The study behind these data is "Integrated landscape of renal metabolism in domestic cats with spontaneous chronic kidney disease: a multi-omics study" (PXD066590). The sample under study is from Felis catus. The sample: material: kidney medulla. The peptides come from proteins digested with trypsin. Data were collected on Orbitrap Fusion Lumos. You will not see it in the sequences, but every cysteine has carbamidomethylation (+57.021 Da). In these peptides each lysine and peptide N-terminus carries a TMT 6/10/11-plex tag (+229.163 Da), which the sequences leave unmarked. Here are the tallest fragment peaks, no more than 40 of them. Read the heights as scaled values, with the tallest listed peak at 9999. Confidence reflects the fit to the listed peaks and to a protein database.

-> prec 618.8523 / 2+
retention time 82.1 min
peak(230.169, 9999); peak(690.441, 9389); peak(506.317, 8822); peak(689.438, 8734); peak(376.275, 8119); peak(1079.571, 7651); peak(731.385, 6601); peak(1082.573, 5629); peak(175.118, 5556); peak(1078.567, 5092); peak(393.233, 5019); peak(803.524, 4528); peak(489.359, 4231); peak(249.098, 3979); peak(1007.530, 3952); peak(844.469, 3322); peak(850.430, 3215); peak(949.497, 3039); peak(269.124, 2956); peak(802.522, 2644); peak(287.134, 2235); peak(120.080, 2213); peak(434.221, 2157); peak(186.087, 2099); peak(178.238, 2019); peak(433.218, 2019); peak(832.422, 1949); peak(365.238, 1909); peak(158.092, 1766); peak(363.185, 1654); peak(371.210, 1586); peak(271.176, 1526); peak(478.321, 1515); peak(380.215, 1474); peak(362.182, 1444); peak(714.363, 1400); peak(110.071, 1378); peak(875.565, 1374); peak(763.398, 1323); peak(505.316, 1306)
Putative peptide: YLPCSVLR
Probability correct: 99%
Mods: only the fixed ones; Chemical formula: C53[13C]4H94N13[15N]O14S; Calculated mass: 1235.6899 Da; Precursor error: +0.1 ppm; Intensity explained: 39%; Bonds covered: 6 of 7; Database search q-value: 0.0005; Taxon: Felis catus; Measured neutral mass: 1235.690 Da; Residues the ladder does not order: P3-C4
Fragment matches: 230.169 is whole tag, 506.317 is b2, 731.385 is y6, 175.118 is y1, 393.233 is b1, 844.469 is y7, 850.430 is b5, 949.497 is b6, 832.422 is b5-H2O, 365.238 is a1, 158.092 is y1-NH3, 271.176 is y2-NH3, 478.321 is a2, 714.363 is y6-NH3, 763.398 is b4